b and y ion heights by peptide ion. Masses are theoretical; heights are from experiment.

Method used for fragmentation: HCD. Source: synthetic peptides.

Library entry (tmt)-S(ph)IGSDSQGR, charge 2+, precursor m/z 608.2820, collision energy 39
175.119 29 y1
232.140 6 y2
360.199 6 y3
397.169 21 b1
447.231 100 y4
562.258 6 y5
567.274 4 b3
649.290 4 y6
706.311 31 y7
769.333 11 b5
819.396 20 y8

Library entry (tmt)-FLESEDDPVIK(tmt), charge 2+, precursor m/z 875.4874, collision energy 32
376.276 90 y1
377.239 18 b1
489.360 24 y2
490.323 23 b2
588.428 4 y3
619.365 21 b3
685.481 100 y4
706.397 6 b4
800.508 16 y5
835.440 7 b5
915.535 6 y6
950.467 22 b6
1044.578 3 y7
1065.494 87 b7
1131.609 12 y8
1260.652 9 y9
1261.615 16 b9
1373.736 9 y10
1374.699 26 b10

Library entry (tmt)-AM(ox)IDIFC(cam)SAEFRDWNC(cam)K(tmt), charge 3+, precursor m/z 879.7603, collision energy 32
301.207 100 b1
376.276 75 y1
448.243 20 b2
536.306 45 y2
554.282 5 y6^2
561.327 10 b3
650.349 45 y3
676.354 40 b4
727.856 10 y9^2
771.372 20 y10^2
789.438 35 b5
836.429 75 y4
901.426 5 b13^2
924.922 30 y12^2
936.506 20 b6
951.456 50 y5
981.464 100 y13^2
1038.977 30 y14^2
1095.519 25 y15^2
1107.557 5 y6
1254.606 15 b9
1383.668 15 y8
1454.705 5 y9
1541.737 10 y10
1701.767 15 y11
1848.836 10 y12

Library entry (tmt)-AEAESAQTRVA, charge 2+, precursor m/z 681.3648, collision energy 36
189.123 6 y2
301.207 38 b1
345.224 6 y3
430.250 46 b2
446.272 10 y4
501.287 24 b3
574.331 6 y5
587.307 100 b9^2
630.330 65 b4
636.841 23 b10^2
645.368 18 y6
717.362 66 b5
732.400 61 y7
788.399 71 b6
861.442 25 y8
916.457 62 b7
932.480 68 y9
1017.505 19 b8
1061.522 59 y10

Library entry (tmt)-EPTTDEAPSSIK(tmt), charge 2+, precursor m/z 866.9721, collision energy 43
359.213 100 b1
376.276 64 y1
456.266 8 b2
489.360 15 y2
557.313 8 b3
576.392 15 y3
658.361 4 b4
663.424 8 y4
760.477 54 y5
773.388 32 b5
831.514 13 y6
902.430 20 b6
960.556 6 y7
973.468 9 b7
1075.583 2 y8
1176.631 2 y9
1244.584 1 b10
1374.731 4 y11

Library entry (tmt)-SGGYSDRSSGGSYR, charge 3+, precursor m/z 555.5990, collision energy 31
175.119 33 y1
431.245 8 b3
435.215 100 y8^2
476.738 23 b7^2
482.236 7 y4
492.728 6 y9^2
520.254 10 b8^2
536.244 4 y10^2
539.257 19 y5
594.308 18 b4
620.791 12 b11^2
626.289 17 y6
664.307 43 b12^2
674.797 11 y13^2
681.341 10 b5
713.321 27 y7
745.839 45 b13^2
796.367 40 b6